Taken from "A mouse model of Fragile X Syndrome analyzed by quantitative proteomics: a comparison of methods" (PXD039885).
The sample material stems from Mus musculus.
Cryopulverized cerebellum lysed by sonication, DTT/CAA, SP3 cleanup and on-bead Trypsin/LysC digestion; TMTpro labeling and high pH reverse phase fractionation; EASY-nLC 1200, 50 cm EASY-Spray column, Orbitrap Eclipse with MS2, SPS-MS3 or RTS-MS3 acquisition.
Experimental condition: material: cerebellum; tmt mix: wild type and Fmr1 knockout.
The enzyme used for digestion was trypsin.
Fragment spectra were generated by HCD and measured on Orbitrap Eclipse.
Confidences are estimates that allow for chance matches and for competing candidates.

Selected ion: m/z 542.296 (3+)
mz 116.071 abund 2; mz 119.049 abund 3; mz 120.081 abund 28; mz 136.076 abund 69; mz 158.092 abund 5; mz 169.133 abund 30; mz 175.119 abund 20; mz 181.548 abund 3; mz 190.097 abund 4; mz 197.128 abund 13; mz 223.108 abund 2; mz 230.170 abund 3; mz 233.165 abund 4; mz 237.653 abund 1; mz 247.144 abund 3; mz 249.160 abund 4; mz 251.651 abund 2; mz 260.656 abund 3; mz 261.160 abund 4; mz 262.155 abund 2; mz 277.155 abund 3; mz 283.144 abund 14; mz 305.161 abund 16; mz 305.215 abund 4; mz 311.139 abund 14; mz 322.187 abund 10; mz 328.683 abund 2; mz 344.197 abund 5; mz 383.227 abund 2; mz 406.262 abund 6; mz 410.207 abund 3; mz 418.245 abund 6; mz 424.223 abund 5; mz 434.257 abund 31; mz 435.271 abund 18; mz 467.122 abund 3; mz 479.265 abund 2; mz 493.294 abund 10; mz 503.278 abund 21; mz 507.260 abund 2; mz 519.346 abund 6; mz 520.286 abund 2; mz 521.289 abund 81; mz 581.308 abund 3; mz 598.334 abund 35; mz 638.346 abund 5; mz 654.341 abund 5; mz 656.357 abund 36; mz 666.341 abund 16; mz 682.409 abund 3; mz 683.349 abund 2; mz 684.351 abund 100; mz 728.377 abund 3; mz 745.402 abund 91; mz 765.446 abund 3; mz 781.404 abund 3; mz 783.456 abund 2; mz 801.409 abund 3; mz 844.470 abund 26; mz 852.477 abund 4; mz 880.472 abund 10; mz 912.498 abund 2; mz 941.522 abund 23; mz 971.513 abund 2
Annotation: 175.119 y1, 322.187 y2, 435.271 y3, 598.334 y4, 745.402 y5, 844.470 y6, 941.522 y7, 434.257 b1, 521.289 b2, 684.351 b3, 781.404 b4, 880.472 b5, 158.092 y1-NH3, 305.161 y2-NH3, 418.245 y3-NH3, 581.308 y4-NH3, 728.377 y5-NH3, 503.278 b2-H2O, 666.341 b3-H2O, 406.262 a1, 493.294 a2, 656.357 a3, 852.477 a5, 169.133 int PV-CO, 197.128 int PV, 233.165 int LF-CO, 247.144 int VF, 249.160 int YL-CO, 261.160 int LF, 277.155 int YL, 283.144 int FY-CO, 311.139 int FY, 344.197 int PVF, 410.207 int VFY, 424.223 int FYL, 507.260 int YPVF, 120.081 Imm-F, 136.076 Imm-Y, 305.215 cleaved tag
Rank 1: (tmtpro)-ESYPVFYLFR (0.99)
Modifications: a TMTpro tag on the N-terminus | Calculated monoisotopic mass: 1623.8622 Da | Bond coverage: 9 of 9 | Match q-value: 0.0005 | Taxon: Mus musculus | Observed mass: 1623.866 Da